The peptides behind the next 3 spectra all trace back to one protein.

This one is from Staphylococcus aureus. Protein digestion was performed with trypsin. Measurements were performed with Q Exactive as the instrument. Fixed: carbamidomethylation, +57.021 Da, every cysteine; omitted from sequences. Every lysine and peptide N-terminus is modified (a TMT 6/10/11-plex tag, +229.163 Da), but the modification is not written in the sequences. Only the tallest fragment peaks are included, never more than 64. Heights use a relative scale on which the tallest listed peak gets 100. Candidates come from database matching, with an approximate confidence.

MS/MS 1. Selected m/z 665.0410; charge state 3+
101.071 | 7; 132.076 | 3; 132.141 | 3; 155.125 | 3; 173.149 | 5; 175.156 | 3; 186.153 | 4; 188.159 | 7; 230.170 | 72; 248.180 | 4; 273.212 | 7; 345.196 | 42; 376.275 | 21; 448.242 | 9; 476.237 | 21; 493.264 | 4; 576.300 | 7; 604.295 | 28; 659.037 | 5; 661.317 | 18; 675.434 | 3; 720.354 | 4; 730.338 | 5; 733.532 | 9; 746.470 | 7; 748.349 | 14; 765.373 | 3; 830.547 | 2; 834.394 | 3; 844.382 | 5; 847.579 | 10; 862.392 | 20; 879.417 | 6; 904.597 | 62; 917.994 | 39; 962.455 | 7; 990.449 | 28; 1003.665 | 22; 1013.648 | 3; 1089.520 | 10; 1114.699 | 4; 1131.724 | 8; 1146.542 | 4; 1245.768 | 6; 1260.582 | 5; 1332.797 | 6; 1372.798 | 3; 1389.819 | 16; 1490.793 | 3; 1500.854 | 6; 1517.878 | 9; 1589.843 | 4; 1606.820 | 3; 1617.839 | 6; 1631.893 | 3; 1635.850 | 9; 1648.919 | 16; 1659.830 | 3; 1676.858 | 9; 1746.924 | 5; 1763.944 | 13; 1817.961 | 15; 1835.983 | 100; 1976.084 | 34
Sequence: DMQGSNQVGNKK
Match confidence: almost certain, 99%
Annotated peaks:
376.275	y1
733.532	y2
847.579	y3
904.597	y4
1003.665	y5
1131.724	y6
1245.768	y7
1332.797	y8
1389.819	y9
1517.878	y10
1648.919	y11
345.196	b1
476.237	b2
604.295	b3
661.317	b4
748.349	b5
862.392	b6
990.449	b7
1089.520	b8
1146.542	b9
1260.582	b10
1617.839	b11
830.547	y3-17
1114.699	y6-17
1372.798	y9-17
1500.854	y10-17
1631.893	y11-17
730.338	b5-18
844.382	b6-18
448.242	a2
576.300	a3
720.354	a5
834.394	a6
962.455	a7
1589.843	a11
659.037	parent-18^3+
101.071	immonium Q
230.170	cleaved tag

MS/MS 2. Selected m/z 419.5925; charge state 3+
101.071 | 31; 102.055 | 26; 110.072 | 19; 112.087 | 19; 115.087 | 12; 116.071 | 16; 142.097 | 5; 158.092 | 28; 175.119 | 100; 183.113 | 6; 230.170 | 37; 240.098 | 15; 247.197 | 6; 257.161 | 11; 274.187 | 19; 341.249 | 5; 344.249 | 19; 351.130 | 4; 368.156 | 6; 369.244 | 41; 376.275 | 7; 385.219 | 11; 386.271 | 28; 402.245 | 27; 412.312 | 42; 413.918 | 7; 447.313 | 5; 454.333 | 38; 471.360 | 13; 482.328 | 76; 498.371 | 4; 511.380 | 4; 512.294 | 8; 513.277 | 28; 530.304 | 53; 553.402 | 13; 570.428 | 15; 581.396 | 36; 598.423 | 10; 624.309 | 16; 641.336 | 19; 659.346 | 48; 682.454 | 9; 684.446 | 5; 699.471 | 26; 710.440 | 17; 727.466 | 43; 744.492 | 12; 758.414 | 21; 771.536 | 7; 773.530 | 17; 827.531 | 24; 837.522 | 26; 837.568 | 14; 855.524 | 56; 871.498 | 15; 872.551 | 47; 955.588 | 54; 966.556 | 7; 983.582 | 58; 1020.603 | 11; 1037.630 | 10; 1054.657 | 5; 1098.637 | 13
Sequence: RIVEQQVR
Match confidence: almost certain, 99%
Annotated peaks:
175.119	y1
274.187	y2
402.245	y3
530.304	y4
659.346	y5
758.414	y6
871.498	y7
386.271	b1
598.423	b3
727.466	b4
855.524	b5
983.582	b6
158.092	y1-17
257.161	y2-17
385.219	y3-17
512.294	y4-18
513.277	y4-17
641.336	y5-18
482.328	b2-17
581.396	b3-17
710.440	b4-17
837.522	b5-18
966.556	b6-17
471.360	a2
570.428	a3
699.471	a4
827.531	a5
955.588	a6
413.918	parent-17^3+
101.071	immonium Q
102.055	immonium E
112.087	immonium R-17
230.170	cleaved tag

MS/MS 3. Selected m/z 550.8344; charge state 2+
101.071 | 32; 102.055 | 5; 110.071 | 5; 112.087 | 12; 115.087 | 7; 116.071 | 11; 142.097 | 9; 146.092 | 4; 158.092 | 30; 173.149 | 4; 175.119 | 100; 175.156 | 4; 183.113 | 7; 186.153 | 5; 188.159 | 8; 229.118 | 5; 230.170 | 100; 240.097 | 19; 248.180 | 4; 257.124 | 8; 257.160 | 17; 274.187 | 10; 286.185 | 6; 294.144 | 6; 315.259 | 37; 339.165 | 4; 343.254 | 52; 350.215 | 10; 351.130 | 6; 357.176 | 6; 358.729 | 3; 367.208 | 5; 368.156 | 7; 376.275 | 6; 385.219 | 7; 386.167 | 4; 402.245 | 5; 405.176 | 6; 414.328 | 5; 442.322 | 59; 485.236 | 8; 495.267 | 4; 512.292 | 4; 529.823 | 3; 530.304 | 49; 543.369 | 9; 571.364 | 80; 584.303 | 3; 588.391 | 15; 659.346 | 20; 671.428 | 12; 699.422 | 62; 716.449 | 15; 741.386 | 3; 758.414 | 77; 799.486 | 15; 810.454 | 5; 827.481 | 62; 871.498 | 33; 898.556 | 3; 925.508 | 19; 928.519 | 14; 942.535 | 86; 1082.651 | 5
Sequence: IVEQQVR
Match confidence: almost certain, 99%
Annotated peaks:
175.119	y1
274.187	y2
402.245	y3
530.304	y4
659.346	y5
758.414	y6
343.254	b1
442.322	b2
571.364	b3
699.422	b4
827.481	b5
158.092	y1-17
257.160	y2-17
385.219	y3-17
512.292	y4-18
741.386	y6-17
810.454	b5-17
315.259	a1
414.328	a2
543.369	a3
671.428	a4
799.486	a5
229.118	int. VE
257.124	int. QQ
339.165	int. VEQ-18
357.176	int. VEQ
368.156	int. EQQ-18
386.167	int. EQQ
485.236	int. VEQQ
101.071	immonium Q
102.055	immonium E
112.087	immonium R-17
230.170	cleaved tag

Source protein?
ATP-dependent Clp protease ATP-binding subunit ClpL (clpL, Q99R88).

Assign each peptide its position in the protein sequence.
DMQGSNQVGNKK (20-31), RIVEQQVR (664-671), IVEQQVR (665-671).

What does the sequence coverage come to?
Residue count: 20 covered of 701 total (3%).